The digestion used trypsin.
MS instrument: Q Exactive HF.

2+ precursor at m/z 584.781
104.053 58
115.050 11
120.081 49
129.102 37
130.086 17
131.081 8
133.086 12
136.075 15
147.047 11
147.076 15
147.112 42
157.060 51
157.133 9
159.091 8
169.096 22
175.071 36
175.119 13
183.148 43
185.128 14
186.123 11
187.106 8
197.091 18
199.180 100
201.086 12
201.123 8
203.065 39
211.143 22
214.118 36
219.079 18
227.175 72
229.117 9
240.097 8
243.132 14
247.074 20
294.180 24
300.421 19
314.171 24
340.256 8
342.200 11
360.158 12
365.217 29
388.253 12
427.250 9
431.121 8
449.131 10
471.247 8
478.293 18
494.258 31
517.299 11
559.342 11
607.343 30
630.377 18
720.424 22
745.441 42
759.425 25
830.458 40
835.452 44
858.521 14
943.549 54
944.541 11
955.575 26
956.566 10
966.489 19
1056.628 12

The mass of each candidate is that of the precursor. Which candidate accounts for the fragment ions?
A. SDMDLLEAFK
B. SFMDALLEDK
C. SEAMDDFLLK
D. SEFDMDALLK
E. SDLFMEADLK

Choice A, SDMDLLEAFK.

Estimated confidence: almost certain, 99%
Interpreted peaks: M immonium at 104.05; F immonium at 120.08; y_1-18 at 129.10; y_1-17 at 130.09; y_1 at 147.11; a_2 at 175.07; b_2 at 203.07; y_2 at 294.18; int(LEA) at 314.17; int(DLL) at 342.20; int(MDL) at 360.16; y_3 at 365.22; int(LLEA) at 427.25; b_4-18 at 431.12; b_4 at 449.13; y_4 at 494.26; y_5 at 607.34; y_6 at 720.42; y_7 at 835.45; y_8 at 966.49
Likely interfering peptide: ILLAELEQLK/2 at m/z 585.36, with b_2 at 227.18; b_3 at 340.26; y_3 at 388.25; y_4 at 517.30; y_5 at 630.38; y_6 at 759.43; y_7 at 830.46; y_9 at 1056.63